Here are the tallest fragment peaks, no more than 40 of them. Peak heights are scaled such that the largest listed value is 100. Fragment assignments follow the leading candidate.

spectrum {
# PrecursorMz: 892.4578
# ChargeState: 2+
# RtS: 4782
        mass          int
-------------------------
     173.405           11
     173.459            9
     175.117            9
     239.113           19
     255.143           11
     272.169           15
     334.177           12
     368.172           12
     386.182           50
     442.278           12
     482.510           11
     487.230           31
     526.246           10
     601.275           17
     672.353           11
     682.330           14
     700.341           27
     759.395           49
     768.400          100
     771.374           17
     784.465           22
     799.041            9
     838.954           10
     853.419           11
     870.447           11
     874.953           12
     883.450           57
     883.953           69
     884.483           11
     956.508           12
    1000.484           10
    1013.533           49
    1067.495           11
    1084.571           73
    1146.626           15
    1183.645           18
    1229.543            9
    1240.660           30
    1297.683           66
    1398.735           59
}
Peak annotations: y1 175.117, int(HT) 239.113, y2-NH3 255.143, y2 272.169, b3-H2O 368.172, b3 386.182, y4 442.278, b4 487.230, b5-H2O 526.246, b6 601.275, b7-H2O 682.330, b7 700.341, y16-H2O^2 759.395, y16^2 768.400, b8 771.374, y7 784.465, prec-H2O^2 883.450, prec-NH3^2 883.953, y9 956.508, y10 1013.533, y11 1084.571, y12 1183.645, y13 1240.660, y14 1297.683, y15 1398.735
Potential peptides:
  TFHTGGVAGGDITQGLPR - confident, 99%
Modified residues: none; Theoretical neutral mass: 1782.9013 Da; Precursor mass error: -0.1 ppm; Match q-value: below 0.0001

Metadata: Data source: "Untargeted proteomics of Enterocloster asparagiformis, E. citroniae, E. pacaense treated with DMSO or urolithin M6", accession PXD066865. Experimental condition: material: cell lysate; treatment: vehicle (DMSO); time: 4 h. enzyme=trypsin. Tandem mass spectra were obtained on Orbitrap Fusion.